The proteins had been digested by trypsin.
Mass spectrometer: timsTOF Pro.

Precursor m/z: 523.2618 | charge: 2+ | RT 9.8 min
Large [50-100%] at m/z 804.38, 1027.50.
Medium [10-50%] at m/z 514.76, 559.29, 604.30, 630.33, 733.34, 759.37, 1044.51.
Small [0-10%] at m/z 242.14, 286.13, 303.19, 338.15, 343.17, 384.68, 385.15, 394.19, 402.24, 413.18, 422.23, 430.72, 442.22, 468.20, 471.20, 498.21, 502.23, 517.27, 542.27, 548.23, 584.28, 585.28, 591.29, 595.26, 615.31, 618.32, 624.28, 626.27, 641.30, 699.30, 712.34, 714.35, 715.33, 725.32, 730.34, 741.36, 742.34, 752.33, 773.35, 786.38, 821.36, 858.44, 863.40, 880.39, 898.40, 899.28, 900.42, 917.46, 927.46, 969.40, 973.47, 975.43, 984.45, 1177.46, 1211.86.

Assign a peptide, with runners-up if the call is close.
QLAESDVQR
Conf.: very high, 99%
Could also be: none in contention

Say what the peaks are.
804.38: y7 | 733.34: y6 | 604.30: y5 | 514.76: precursor-17(2+) | 917.46: y8 | 786.38: y7-18 | 402.24: y3 | 626.27: b6-18 | 715.33: y6-18 | 725.32: b7-18 | 517.27: y4 | 900.42: y8-17 | 442.22: b4 | 242.14: b2
Likely also present: ADVEAHFQK (2+), giving 422.23: y3 | 559.29: y4 | 630.33: y5 | 759.37: y6 | 858.44: y7 | 898.40: b8